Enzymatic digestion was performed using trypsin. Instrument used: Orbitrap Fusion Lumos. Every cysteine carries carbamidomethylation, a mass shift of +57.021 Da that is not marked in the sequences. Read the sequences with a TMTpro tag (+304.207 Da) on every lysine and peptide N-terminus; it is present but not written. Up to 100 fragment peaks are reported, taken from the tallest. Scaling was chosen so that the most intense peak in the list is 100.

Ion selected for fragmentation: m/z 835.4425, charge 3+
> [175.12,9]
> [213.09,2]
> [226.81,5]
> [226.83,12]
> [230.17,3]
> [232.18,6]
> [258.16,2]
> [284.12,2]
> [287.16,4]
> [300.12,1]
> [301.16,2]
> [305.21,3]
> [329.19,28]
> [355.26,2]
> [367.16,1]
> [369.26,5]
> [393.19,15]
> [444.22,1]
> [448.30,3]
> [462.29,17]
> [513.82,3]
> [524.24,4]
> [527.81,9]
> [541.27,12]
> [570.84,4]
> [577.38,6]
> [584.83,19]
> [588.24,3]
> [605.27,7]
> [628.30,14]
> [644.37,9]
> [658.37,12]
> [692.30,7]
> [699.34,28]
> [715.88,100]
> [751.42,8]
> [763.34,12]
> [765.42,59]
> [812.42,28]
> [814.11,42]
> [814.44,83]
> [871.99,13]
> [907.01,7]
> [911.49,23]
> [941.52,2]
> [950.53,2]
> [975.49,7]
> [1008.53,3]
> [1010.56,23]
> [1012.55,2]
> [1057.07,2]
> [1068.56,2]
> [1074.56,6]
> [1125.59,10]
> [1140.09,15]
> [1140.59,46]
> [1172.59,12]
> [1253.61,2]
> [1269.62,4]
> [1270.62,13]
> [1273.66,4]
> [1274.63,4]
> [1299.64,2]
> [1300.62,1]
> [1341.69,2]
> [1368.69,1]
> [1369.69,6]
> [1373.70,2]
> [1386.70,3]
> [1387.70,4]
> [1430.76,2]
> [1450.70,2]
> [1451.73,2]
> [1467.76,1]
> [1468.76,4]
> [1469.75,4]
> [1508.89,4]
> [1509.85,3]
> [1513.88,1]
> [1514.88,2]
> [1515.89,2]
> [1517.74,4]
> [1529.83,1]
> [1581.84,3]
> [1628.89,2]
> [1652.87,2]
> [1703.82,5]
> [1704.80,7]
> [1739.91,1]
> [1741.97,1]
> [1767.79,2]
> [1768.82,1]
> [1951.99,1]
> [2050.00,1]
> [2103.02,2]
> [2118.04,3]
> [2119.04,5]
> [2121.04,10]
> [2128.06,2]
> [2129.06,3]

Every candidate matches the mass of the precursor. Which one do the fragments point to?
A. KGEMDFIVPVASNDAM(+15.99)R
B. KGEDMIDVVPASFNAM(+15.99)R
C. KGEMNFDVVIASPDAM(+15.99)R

C, KGEMNFDVVIASPDAM(+15.99)R.

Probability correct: 99%
Fragment assignments:
175.12 → y1
258.16 → y2-CH4SO
284.12 → internal PDA
300.12 → internal SPD
305.21 → tag ion
329.19 → y3-CH4SO
369.26 → b1(2+)
393.19 → y3
444.22 → y4-CH4SO
462.29 → b3(2+)
527.81 → b4(2+)
541.27 → y5-CH4SO
584.83 → b5(2+)
588.24 → y5-NH3
605.27 → y5
628.30 → y6-CH4SO
658.37 → b6(2+)
692.30 → y6
699.34 → y7-CH4SO
715.88 → b7(2+)
763.34 → y7
765.42 → b8(2+)
812.42 → y8-CH4SO
814.11 → parent-CH4SO(3+)
814.44 → parent-CH4SO(3+) 13C
907.01 → b11(2+)
911.49 → y9-CH4SO
941.52 → b12-H2O(2+)
950.53 → b12(2+)
975.49 → y9
1010.56 → y10-CH4SO
1074.56 → y10
1125.59 → y11-CH4SO
1386.70 → y13-CH4SO
1387.70 → y13-CH4SO 13C
1430.76 → b7
1450.70 → y13
1517.74 → y14-CH4SO
1529.83 → b8
1628.89 → b9
1741.97 → b10
1767.79 → y16